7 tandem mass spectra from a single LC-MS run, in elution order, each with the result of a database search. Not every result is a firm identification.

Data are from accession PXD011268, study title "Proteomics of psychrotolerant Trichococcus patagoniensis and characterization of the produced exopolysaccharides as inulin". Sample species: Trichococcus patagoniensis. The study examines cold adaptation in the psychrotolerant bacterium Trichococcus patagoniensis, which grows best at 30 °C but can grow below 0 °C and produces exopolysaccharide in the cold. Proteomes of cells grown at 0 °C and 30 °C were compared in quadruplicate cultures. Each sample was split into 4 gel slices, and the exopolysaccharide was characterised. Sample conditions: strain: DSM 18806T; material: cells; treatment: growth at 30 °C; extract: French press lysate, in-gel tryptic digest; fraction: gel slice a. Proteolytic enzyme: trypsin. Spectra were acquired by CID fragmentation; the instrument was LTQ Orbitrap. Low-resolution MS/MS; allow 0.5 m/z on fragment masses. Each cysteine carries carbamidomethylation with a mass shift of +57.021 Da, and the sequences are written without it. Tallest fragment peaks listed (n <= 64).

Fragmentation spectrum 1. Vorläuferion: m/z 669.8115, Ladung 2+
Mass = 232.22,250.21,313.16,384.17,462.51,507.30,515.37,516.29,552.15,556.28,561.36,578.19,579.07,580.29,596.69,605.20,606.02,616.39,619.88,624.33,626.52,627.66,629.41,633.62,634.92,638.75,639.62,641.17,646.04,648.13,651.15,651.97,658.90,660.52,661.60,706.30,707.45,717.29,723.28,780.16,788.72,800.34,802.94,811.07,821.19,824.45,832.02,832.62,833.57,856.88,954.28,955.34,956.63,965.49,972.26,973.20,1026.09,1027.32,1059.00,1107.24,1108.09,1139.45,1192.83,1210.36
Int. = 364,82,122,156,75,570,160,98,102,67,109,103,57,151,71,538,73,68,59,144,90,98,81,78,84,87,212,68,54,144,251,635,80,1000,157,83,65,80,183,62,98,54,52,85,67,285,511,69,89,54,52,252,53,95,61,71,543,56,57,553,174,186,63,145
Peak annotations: y2+ 232.22, b3+ 313.16, b4+ 384.17, y4+ 507.30, b5+ 515.37, y10-H2O++ 561.36, b6+ 616.39, precursor-H2O++ 660.52, y6-NH3+ 706.30, b7+ 717.29, y6+ 723.28, y7+ 824.45, b8+ 832.62, y8+ 955.34, y9+ 1026.09, b10+ 1107.24, b10+ 13C 1108.09, y10+ 1139.45, y11+ 1210.36
Leading candidate: KAIAMTTDCN(deam)GR
Confidence: 0.99
Next best: n/a

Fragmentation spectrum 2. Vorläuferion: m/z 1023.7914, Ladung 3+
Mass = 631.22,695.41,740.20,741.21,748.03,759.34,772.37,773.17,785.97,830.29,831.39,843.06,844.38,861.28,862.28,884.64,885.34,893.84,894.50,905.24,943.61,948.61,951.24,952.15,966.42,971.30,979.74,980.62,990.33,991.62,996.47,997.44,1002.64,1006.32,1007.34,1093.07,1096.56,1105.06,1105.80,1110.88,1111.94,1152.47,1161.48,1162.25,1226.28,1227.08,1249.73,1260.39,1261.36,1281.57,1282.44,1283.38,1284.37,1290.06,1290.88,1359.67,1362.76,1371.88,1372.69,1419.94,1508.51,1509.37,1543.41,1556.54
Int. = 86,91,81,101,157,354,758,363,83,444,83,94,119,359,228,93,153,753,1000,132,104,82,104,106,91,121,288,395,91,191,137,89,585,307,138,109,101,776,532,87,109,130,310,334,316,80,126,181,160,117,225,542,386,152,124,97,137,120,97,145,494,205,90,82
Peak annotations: y7-H2O+ 741.21, y7+ 759.34, y8+ 830.29, y8+ 13C 831.39, b7+ 861.28, b7+ 13C 862.28, y16++ 893.84, b15++ 905.24, y17++ 951.24, y18++ 979.74, y26+++ 990.33, b8-H2O+ 1006.32, y20++ 1105.06, y21++ 1161.48, y22++ 1226.28, y12+ 1260.39, y12+ 13C 1261.36, b11+ 1283.38, b11+ 13C 1284.37, y23++ 1290.06, b13+ 1508.51, b13+ 13C 1509.37
Leading candidate: TPEYQELYSGDPQW(ox)VTESIAGM(ox)AHDGR
Confidence: 0.60
Next best: TPEYQELYSGDP(ox)QWVTESIAGM(ox)AHDGR (0.15)
The doubt is over which residue is modified.

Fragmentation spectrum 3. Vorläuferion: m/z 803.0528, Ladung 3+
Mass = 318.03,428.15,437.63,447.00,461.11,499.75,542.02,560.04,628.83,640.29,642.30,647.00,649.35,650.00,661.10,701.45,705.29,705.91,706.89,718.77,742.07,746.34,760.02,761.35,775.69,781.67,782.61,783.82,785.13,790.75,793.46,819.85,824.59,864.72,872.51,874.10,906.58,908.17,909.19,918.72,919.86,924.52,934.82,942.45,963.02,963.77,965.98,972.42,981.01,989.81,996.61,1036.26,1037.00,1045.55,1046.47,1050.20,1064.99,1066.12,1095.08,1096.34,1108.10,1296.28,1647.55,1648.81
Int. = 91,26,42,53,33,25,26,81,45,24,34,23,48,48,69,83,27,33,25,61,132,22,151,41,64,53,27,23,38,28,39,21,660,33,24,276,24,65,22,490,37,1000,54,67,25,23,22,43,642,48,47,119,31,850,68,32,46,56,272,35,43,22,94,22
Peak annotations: b3+ 318.03, b4+ 447.00, b5-H2O+ 542.02, b5+ 560.04, y6+ 642.30, b6+ 661.10, b13-H2O++ 701.45, b7-H2O+ 742.07, b7+ or b14-NH3++ 760.02, y14++ 775.69, y15++ 824.59, y16-H2O++ 864.72, y16++ or b16-H2O++ 874.10, y17++ 924.52, y18++ 981.01, y19-H2O++ 1036.26, y19++ 1045.55, y20++ 1095.08, y15+ 1647.55
Leading candidate: M(ox)AVEITVPDDYLGDVMGHVSSR
Confidence: 0.90
Next best: n/a

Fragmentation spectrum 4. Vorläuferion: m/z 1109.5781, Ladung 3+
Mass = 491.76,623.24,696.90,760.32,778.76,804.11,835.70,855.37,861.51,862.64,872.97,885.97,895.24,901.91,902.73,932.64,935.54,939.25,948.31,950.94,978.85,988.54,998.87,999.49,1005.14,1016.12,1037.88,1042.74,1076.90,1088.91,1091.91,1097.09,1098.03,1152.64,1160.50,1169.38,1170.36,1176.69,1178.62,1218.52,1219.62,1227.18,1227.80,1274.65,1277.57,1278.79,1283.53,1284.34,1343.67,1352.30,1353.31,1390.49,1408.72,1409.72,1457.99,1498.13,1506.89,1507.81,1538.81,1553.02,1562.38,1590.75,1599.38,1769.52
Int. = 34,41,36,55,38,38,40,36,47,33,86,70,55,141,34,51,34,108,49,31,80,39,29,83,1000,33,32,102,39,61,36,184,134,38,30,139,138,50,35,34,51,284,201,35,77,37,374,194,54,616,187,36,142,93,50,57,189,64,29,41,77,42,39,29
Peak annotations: b6+ 623.24, b7+ 760.32, y8+ 861.51, y8+ 13C 862.64, b16++ 895.24, y24+++ 901.91, y9+ 948.31, b9+ 988.54, y27+++ 1005.14, y28+++ 1042.74, y21++ 1169.38, y11+ 1176.69, y22++ 1227.18, y12+ 1277.57, y23++ 1283.53, y24++ 1352.30, y25++ 1408.72, y27++ 1506.89, b14-H2O+ 1538.81
Leading candidate: EALPVLHIDEPTLQMTFLTNNSPFAGREGK with an M+1 precursor
Confidence: 0.90
Next best: n/a

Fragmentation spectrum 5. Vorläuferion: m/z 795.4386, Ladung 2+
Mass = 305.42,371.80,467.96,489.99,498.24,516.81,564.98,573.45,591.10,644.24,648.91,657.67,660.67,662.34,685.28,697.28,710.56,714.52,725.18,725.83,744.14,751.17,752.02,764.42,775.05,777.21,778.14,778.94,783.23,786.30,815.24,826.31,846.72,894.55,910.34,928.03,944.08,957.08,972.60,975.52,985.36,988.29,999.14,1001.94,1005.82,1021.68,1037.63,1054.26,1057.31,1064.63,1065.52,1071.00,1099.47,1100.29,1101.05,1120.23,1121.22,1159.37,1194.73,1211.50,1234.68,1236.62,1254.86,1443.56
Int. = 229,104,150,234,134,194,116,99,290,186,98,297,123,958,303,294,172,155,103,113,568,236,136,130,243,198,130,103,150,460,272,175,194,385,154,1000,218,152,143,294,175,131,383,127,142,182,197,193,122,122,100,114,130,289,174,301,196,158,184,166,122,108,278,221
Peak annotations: y4+ 489.99, y5+ 591.10, y6-H2O+ 644.24, y6+ 662.34, y13-H2O++ 685.28, b7+ 744.14, y7+ 775.05, precursor-H2O++ 786.30, b8+ 815.24, b9-H2O+ 910.34, b9+ 928.03, y9+ 975.52, b10+ 999.14, y10-NH3+ 1057.31, b11+ 1100.29, b12-H2O+ 1211.50, b14+ 1443.56
Leading candidate: TTAELVEALATEITK
Confidence: 0.99
Next best: n/a

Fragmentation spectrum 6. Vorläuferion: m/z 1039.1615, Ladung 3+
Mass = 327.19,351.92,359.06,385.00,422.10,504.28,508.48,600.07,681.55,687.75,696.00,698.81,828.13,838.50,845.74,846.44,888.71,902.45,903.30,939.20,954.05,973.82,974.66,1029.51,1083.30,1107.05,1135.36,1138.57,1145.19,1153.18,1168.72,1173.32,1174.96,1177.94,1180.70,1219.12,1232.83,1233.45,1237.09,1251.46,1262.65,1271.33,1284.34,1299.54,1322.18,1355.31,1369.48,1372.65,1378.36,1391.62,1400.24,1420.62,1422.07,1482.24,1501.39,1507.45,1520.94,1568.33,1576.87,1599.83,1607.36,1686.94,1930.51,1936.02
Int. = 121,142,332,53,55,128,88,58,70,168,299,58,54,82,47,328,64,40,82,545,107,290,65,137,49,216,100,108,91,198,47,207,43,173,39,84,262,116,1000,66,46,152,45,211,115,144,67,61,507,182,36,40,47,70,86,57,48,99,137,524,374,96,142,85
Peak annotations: y3+ 359.06, b5+ 600.07, b7-H2O+ 828.13, b7+ 846.44, b16++ 902.45, y18++ 939.20, y10+ 1083.30, y21++ 1135.36, b20++ 1138.57, b10+ 1237.09, b25-H2O++ 1369.48, b25++ 1378.36, y27++ 1501.39, y14+ 1507.45, b14+ 1607.36
Leading candidate: IMPEEDMPYMPDGTPVDIMLNPLGVPSR with an M+1 precursor
Confidence: 0.60
Next best: n/a

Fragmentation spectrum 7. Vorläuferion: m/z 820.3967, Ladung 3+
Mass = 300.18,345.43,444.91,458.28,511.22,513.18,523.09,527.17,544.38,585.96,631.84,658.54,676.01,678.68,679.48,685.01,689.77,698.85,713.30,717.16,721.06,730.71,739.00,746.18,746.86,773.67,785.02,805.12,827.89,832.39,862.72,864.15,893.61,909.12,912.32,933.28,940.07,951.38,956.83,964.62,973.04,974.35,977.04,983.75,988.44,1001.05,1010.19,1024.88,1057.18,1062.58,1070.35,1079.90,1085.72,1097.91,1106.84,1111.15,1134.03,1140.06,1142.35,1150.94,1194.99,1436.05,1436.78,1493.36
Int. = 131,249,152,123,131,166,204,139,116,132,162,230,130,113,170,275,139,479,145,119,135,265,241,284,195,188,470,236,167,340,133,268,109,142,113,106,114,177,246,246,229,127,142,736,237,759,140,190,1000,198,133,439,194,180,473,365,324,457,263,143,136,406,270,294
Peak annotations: y3+ 345.43, y4+ 458.28, y12-H2O++ 698.85, y8+ 862.72, b16++ 951.38, b17++ 1001.05, b18++ 1057.18, b19++ 1106.84
Leading candidate: ELSHEMETSFLEYAM(ox)SVIVAR with an M+1 precursor
Confidence: 0.60
Next best: n/a